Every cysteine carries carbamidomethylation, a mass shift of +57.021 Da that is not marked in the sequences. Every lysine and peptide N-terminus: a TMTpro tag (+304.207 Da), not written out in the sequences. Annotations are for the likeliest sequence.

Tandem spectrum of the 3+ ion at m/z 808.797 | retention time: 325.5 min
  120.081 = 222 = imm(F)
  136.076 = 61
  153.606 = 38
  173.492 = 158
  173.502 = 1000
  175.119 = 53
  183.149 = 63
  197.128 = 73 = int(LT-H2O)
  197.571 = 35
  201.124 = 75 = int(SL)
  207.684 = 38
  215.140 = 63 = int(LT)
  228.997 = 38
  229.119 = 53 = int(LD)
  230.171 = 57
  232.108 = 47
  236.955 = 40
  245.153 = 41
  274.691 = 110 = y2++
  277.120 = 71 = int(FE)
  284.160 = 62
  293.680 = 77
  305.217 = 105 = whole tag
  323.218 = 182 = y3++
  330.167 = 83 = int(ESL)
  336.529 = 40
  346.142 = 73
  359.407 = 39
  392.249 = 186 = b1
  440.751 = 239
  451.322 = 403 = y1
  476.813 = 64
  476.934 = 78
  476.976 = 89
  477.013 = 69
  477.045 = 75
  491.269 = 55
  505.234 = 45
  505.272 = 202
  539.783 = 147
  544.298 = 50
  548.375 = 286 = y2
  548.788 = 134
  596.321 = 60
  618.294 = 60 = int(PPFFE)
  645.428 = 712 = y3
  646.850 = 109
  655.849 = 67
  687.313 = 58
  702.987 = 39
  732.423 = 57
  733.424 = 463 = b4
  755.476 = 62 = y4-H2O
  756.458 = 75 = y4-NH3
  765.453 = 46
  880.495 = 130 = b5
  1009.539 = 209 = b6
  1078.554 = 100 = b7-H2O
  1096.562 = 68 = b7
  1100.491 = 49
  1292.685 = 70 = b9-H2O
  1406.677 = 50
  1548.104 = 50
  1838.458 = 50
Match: SPPFFESLTLDLQPPK (confidence 99%)
Modifications: only the fixed ones
Bonds covered: 8 of 15
From protein: Cytoplasmic aconitate hydratase (Aco1, P28271)
Protein positions: 645-660
Precursor neutral mass: 2423.369 Da
Order not fixed by the main ion series: P2-F4, L8-Q13

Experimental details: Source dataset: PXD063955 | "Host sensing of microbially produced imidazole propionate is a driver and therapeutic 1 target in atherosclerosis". Species sampled: Mus musculus. Protease: trypsin. Instrument: Orbitrap Fusion, HCD.